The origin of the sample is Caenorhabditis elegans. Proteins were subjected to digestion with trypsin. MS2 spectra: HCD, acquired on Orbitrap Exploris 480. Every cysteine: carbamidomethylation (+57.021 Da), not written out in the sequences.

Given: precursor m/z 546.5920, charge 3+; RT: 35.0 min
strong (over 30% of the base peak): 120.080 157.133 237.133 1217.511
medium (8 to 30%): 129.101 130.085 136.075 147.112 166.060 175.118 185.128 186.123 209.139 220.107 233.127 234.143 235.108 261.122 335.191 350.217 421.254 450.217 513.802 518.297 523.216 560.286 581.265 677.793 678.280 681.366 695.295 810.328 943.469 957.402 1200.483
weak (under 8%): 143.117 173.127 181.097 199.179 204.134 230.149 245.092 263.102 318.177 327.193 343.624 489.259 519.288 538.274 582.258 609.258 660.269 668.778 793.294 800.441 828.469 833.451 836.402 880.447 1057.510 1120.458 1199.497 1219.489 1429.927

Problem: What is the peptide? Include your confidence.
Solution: ALVHPYFDNMDTSK [near certain, 99%]

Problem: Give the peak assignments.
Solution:
| m/z | ion |
|---|---|
| 120.080 | immonium F |
| 129.101 | y1-H2O |
| 130.085 | y1-NH3 |
| 136.075 | immonium Y |
| 147.112 | y1 |
| 157.133 | a2 |
| 185.128 | b2 |
| 209.139 | internal VH-CO |
| 233.127 | internal PY-CO |
| 234.143 | y2 |
| 235.108 | internal FD-CO |
| 237.133 | internal VH |
| 261.122 | internal PY |
| 263.102 | internal FD |
| 335.191 | y3 |
| 350.217 | internal LVH |
| 421.254 | b4 |
| 450.217 | y4 |
| 523.216 | internal PYFD |
| 581.265 | y5 |
| 609.258 | y10++ |
| 668.778 | y11-H2O++ |
| 677.793 | y11++ |
| 678.280 | y6-NH3 |
| 681.366 | b6 |
| 695.295 | y6 |
| 793.294 | y7-NH3 |
| 810.328 | y7 |
| 943.469 | b8 |
| 957.402 | y8 |
| 1057.510 | b9 |
| 1120.458 | y9 |
| 1199.497 | y10-H2O |
| 1200.483 | y10-NH3 |
| 1217.511 | y10 |

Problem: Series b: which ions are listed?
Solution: b2, b4, b6, b8 and b9.

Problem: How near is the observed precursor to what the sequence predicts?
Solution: The calculated m/z equals 546.5925; accordingly, the error equals -0.8 ppm.

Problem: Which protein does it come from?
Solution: Cyclin-dependent kinase 1 (cdk-1, P34556), residues 306 to 319.

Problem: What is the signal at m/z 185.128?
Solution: m/z 185.128 represents b2, namely the first 2 residues (AL), charge 1+.